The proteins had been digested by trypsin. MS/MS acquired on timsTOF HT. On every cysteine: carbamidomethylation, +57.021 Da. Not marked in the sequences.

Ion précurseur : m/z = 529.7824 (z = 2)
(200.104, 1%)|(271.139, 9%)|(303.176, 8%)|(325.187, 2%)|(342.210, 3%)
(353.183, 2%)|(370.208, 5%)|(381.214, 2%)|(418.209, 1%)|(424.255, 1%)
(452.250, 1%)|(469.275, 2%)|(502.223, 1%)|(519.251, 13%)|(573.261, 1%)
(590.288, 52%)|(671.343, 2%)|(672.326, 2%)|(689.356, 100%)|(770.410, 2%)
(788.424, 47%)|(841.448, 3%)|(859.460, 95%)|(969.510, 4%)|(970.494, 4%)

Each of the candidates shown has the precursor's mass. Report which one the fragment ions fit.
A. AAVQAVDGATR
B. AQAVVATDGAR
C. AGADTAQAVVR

Answer: B, AQAVVATDGAR. b and y ions with a match: 3 for A, 10 for B and 2 for C.

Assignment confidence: 99%
Peak identities:
* 303.176 = y3
* 519.251 = y5
* 590.288 = y6
* 689.356 = y7
* 788.424 = y8
* 859.460 = y9
* 200.104 = b2
* 271.139 = b3
* 370.208 = b4
* 469.275 = b5
* 502.223 = y5-17
* 573.261 = y6-17
* 671.343 = y7-18
* 672.326 = y7-17
* 770.410 = y8-18
* 841.448 = y9-18
* 969.510 = y10-18
* 970.494 = y10-17
* 353.183 = b4-17
* 452.250 = b5-17
* 342.210 = a4